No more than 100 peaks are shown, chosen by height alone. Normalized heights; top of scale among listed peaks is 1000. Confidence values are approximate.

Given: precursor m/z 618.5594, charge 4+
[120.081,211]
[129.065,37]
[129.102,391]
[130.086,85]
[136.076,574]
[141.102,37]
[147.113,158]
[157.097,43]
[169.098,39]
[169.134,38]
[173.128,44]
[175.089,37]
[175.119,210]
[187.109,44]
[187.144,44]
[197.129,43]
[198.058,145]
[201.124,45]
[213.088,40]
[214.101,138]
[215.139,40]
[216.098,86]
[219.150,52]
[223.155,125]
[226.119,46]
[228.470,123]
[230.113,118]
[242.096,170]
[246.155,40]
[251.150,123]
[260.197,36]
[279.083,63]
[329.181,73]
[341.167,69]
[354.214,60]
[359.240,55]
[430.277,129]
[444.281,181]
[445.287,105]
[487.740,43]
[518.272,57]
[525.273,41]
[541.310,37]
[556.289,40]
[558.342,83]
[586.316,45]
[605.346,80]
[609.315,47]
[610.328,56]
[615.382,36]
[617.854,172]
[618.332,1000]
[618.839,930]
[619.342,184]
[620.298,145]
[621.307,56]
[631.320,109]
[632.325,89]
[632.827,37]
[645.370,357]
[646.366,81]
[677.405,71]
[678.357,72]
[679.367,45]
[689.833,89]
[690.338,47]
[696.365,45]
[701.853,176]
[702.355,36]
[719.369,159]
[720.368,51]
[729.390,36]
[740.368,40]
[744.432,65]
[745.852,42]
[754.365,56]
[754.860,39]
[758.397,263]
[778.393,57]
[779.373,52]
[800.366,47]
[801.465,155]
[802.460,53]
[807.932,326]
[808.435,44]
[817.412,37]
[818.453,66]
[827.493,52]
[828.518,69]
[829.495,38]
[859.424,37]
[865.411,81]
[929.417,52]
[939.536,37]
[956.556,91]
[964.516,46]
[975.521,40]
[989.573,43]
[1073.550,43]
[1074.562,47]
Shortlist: {"HIIENAKQDVDDEYGVSQALAR": 0.99}
Modifications: none; Matched intensity: 22%; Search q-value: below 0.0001; Stretches of unproven order: H1-I2, I3-A6, K7-D9, V10-D12
Ion assignments: imm(Y) 136.076, y1 175.119, a2 223.155, y2 246.155, b2 251.150, y3 359.240, y4 430.277, b9 2+ 525.273, y5-NH3 541.310, y5 558.342, y6 645.370, b6 678.357, b12 2+ 689.833, b12 2+ isotope 690.338, y7 744.432, b13-NH3 2+ 745.852, b13 2+ 754.365, b13 2+ isotope 754.860, y8 801.465, y9 964.516

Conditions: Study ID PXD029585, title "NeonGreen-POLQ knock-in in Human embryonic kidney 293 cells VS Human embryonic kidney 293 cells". The biological material was derived from Homo sapiens. Sample details: strain: HEK-293T; material: nuclear extract; extract: mNeonGreen-Trap immunoprecipitation. The proteins underwent trypsin digestion. Acquired on Orbitrap Exploris 480 with HCD.